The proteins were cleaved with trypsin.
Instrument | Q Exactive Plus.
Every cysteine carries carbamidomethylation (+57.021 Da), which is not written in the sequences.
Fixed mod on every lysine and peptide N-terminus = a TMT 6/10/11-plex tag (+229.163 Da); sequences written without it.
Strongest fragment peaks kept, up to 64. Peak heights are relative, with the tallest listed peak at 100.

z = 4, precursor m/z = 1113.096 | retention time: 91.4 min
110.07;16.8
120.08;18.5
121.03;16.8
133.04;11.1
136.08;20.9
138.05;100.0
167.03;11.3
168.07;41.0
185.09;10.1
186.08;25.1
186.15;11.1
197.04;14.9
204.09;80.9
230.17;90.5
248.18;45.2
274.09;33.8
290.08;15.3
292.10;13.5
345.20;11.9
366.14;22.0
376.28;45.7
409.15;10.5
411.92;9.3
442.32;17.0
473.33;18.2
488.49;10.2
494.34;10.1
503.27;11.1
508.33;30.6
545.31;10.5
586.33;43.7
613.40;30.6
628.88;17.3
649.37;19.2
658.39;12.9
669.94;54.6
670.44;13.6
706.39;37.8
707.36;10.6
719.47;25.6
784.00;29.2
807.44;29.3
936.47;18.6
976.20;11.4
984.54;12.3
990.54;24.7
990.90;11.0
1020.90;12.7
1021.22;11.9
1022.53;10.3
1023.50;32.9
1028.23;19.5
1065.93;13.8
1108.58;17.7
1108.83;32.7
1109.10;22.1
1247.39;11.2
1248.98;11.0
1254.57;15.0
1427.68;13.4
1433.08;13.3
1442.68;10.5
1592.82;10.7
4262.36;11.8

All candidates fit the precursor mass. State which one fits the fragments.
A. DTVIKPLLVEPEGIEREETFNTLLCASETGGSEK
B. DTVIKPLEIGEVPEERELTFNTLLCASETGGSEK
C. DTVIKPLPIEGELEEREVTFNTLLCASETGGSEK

It is A, DTVIKPLLVEPEGIEREETFNTLLCASETGGSEK. Tally of matched b and y ions: 18 for A, 15 for B and 15 for C.

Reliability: confident, 99%
Annotation: imm(F) at 120.08, imm(C(cam)) at 133.04, intact tag at 230.17, b1 at 345.20, y1 at 376.28, b5(2+) at 508.33, b3 at 545.31, b7(2+) at 613.40, y4 at 649.37, b4 at 658.39, b8(2+) at 669.94, y5 at 706.39, b9(2+) at 719.47, b10(2+) at 784.00, y6 at 807.44, y7 at 936.47, b22(3+) at 990.54, y8 at 1023.50, b23(3+) at 1028.23, b24(3+) at 1065.93, prec-18(4+) at 1108.58, prec-17(4+) at 1108.83, y10 at 1254.57